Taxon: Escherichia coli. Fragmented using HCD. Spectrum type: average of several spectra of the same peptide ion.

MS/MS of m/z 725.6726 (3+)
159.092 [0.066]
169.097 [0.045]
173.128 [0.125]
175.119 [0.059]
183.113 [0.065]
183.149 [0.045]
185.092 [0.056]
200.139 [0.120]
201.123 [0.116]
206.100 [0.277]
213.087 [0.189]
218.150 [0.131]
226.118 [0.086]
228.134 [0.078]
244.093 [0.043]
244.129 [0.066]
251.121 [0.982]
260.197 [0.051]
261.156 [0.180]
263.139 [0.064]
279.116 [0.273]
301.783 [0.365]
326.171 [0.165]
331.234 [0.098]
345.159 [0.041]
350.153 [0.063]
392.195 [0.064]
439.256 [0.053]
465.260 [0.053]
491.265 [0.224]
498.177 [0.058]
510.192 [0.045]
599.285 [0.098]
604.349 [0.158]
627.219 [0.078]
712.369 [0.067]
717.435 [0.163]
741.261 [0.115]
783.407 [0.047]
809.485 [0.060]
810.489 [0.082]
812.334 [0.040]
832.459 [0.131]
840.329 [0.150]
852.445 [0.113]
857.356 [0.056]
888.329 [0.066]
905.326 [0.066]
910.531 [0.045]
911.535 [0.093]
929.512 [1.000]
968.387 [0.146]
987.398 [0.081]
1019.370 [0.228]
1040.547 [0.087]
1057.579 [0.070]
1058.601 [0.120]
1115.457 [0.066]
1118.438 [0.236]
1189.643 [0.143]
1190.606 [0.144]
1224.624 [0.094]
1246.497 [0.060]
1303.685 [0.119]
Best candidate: MFAC(+57.02)EHENVQPDILC(+57.02)LAK
Estimated confidence: near certain, 99%
Close rivals: none
Theoretical neutral mass: 2173.9959 Da
Bond coverage: 12 of 17
Protein: Putrescine aminotransferase (patA, P42588)
Taxon: Escherichia coli
Order not fixed by the main ion series: M1-F2, C4-E7, A17-K18
Ions assigned: 185.092 = internal PD-CO | 200.139 = y2-H2O | 201.123 = y2-NH3 | 213.087 = internal PD | 218.150 = y2 | 226.118 = internal QP | 228.134 = internal VQ | 244.093 = internal EN | 251.121 = a2 | 279.116 = b2 | 326.171 = internal PDI | 331.234 = y3 | 345.159 = internal C(+57.02)LA | 350.153 = b3 | 439.256 = internal PDIL | 465.260 = y8^2 | 491.265 = y4 | 498.177 = internal AC(+57.02)EH | 510.192 = internal EHEN | 599.285 = internal PDILC(+57.02) | 604.349 = y5 | 712.369 = internal PDILC(+57.02)L | 717.435 = y6 | 832.459 = y7 | 905.326 = b7 | 929.512 = y8 | 1019.370 = b8 | 1040.547 = y9-NH3 | 1057.579 = y9 | 1118.438 = b9 | 1246.497 = b10